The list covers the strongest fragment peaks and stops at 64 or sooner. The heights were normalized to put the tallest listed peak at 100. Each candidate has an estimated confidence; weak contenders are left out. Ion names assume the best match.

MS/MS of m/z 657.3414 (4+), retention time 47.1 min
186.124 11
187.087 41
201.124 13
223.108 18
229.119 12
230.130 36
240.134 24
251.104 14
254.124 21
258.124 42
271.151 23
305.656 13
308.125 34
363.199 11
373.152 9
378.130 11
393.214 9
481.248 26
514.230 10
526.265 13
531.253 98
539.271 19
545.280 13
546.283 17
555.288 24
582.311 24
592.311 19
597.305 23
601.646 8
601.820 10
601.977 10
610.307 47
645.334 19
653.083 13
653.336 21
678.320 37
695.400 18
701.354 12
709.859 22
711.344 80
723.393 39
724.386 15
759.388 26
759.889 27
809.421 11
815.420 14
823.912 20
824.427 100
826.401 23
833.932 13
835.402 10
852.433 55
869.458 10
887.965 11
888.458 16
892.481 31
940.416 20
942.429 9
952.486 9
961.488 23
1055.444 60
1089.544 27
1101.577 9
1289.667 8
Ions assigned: 201.124 int. SI; 223.108 int. YS-CO; 229.119 int. EV; 251.104 int. YS; 254.124 b2-NH3+; 271.151 b2+; 305.656 b6++; 363.199 y3+; 481.248 y8++; 526.265 y4+; 539.271 b5+; 545.280 y10++; 546.283 b10-H2O++; 555.288 b10++; 582.311 a6+; 592.311 y16+++; 597.305 y5+; 601.646 b17+++; 601.820 y11++; 601.977 b17+++ 13C; 610.307 b6+; 645.334 y12++; 653.083 parent-NH3++++; 653.336 parent-NH3++++ 13C; 695.400 a7+; 701.354 y13-NH3++; 709.859 y13++; 711.344 y6+; 723.393 b7+; 759.388 y14++; 759.889 y14++ 13C; 823.912 y15++; 824.427 y7+; 835.402 b8-NH3+; 852.433 b8+; 887.965 y16++; 952.486 y17++; 961.488 y8+; 1089.544 y10+; 1101.577 y20++; 1289.667 y12+
Call: NRPGNALEKEVESIGAHLNAYSTR - confident, 99%
PTMs: none; Precursor error: +4.0 ppm; Share of listed intensity explained: 61%; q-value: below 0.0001; Neutral mass: 2625.336 Da

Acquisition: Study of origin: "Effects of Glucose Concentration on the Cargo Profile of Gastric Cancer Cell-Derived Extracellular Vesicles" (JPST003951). The sample is from Mus musculus. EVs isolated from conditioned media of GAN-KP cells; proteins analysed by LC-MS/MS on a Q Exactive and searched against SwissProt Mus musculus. Sample details: strain: GAN-KP gastric cancer cells; material: extracellular vesicles from conditioned medium. The peptides result from digestion with trypsin. These spectra were measured on Q Exactive.